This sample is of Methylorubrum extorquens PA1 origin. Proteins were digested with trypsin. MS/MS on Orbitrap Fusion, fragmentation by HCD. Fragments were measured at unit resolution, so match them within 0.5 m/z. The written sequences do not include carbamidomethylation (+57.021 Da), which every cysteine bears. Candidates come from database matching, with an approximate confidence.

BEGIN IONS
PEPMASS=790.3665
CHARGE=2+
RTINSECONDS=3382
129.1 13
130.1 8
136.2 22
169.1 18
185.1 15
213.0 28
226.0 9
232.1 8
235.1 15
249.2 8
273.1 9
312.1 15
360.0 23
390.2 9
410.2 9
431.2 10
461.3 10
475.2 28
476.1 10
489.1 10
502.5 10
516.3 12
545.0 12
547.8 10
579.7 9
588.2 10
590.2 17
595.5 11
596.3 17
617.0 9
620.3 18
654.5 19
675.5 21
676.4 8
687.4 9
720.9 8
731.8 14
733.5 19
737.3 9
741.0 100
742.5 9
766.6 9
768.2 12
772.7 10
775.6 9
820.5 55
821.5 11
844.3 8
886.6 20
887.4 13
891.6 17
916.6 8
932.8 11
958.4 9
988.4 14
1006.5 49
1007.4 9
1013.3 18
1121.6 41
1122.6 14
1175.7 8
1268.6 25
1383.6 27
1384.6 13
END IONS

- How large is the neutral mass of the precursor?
  Mass (neutral) 1578.718 Da, computed as (m/z − 1.00728) × 2.

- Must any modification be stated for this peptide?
  Modifications to report: none.

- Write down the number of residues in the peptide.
  14 amino acid residues.

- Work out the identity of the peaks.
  {"390.2": "y3 +NTR", "620.3": "y5 +TE", "733.5": "y6 +L", "820.5": "y7 +S", "891.6": "y8 +A", "1006.5": "y9 +D", "1121.6": "y10 +D", "1268.6": "y11 +F", "1383.6": "y12 +D", "741.0": "y13(2+) +P", "312.1": "b3 +VPD", "169.1": "a2", "431.2": "a4", "821.5": "y7 M+1", "1007.4": "y9 M+1", "1122.6": "y10 M+1", "1384.6": "y12 M+1"}

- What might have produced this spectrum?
  VPDFDDASLTENTR
P(correct): 99%

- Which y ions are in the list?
  y3, y5, y6, y7, y8, y9, y10, y11, y12 and y13.

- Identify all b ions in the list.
  b3.

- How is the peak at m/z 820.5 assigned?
  mz=820.5; ion=y7; description=the last 7 residues (SLTENTR), charge 1+

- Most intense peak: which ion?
  m/z 741.0 represents y13(2+), namely the last 13 residues (PDFDDASLTENTR), charge 2+.